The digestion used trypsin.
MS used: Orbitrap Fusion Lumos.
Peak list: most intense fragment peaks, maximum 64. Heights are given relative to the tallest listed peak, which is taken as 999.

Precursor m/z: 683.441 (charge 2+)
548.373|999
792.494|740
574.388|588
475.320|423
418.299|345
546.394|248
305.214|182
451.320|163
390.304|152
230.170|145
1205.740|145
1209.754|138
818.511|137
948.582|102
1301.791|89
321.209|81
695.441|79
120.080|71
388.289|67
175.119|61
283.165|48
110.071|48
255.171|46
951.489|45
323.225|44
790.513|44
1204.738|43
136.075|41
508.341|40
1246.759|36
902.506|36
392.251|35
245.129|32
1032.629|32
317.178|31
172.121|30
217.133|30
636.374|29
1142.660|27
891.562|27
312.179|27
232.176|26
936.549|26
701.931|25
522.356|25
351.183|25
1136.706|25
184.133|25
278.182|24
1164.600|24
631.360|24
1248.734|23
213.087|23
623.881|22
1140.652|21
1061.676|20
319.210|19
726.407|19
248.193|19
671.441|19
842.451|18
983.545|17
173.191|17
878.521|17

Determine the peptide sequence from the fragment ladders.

Neutral precursor mass: 1364.867 Da, from m/z 683.441 at charge 2+.

y series from the C-terminal end, starting value H2O + H+ (19.018):
y1 451.320: +432.302 = K(+304.21)
y2 548.373: +97.053 = P
y3 695.441: +147.068 = F
y4 792.494: +97.053 = P
y5 891.562: +99.068 = V
y6 948.582: +57.020 = G
Gap from the last y ion to MH+: 417.29 = L/I with the terminal +304.21

b ladder (N-terminus first), start = proton (1.007):
b1 418.299: +417.292 = L/I with the terminal +304.21
b2 475.320: +57.021 = G
b3 574.388: +99.068 = V
b4 671.441: +97.053 = P
b5 818.511: +147.070 = F
Last b -> MH+ - H2O (whole peptide): 529.35 = maybe K(+304.21) + P; order not shown

The sequence assigned to this spectrum is (+304.21)-IGVPFPK(+304.21), and its computed mass is 1364.868 Da. These steps cannot tell L from I.

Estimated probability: 0.99
What each peak is: {"120.08": "F immonium", "217.13": "internal-PF-CO", "245.13": "internal-PF", "305.21": "intact tag", "390.30": "a(1)", "418.30": "b(1)", "451.32": "y(1)", "475.32": "b(2)", "546.39": "a(3)", "548.37": "y(2)", "574.39": "b(3)", "671.44": "b(4)", "695.44": "y(3)", "790.51": "a(5)", "792.49": "y(4)", "818.51": "b(5)", "891.56": "y(5)", "948.58": "y(6)"}